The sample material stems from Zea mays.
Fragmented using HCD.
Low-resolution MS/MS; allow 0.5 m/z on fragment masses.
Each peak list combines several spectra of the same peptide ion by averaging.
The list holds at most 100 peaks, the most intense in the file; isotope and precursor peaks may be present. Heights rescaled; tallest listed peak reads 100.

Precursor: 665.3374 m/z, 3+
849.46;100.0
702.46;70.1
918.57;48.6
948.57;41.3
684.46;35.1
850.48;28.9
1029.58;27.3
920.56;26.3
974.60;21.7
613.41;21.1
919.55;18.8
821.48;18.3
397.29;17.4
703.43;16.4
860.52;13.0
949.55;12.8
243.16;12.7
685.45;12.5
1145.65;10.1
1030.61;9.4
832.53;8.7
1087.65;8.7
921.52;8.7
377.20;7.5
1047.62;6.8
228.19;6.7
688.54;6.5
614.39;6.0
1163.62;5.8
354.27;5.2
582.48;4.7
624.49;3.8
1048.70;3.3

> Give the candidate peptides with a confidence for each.
IRDTSEFVQSFASEHLK (confidence 0.99)

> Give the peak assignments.
* 243.16 = y2-NH3
* 397.29 = y3
* 582.48 = b10++
* 613.41 = y5
* 614.39 = y5 iso1
* 684.46 = y6
* 685.45 = y6 iso1
* 702.46 = b6
* 703.43 = b6 iso1
* 821.48 = a7
* 832.53 = b7-NH3
* 849.46 = b7
* 850.48 = b7 iso1
* 918.57 = y8
* 919.55 = y8 iso1
* 920.56 = a8
* 948.57 = b8
* 949.55 = b8 iso1
* 1029.58 = y9-NH3
* 1030.61 = y9-NH3 iso1
* 1145.65 = y10
* 1163.62 = b10

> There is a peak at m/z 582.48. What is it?
For m/z 582.48, the assignment is b10++: the first 10 residues (IRDTSEFVQS), charge 2+.

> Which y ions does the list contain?
y3, y5, y6, y8 and y10.

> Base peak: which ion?
m/z 849.46 is labelled b7, which refers to the first 7 residues (IRDTSEF), charge 1+.

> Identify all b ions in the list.
b6, b7, b8 and b10.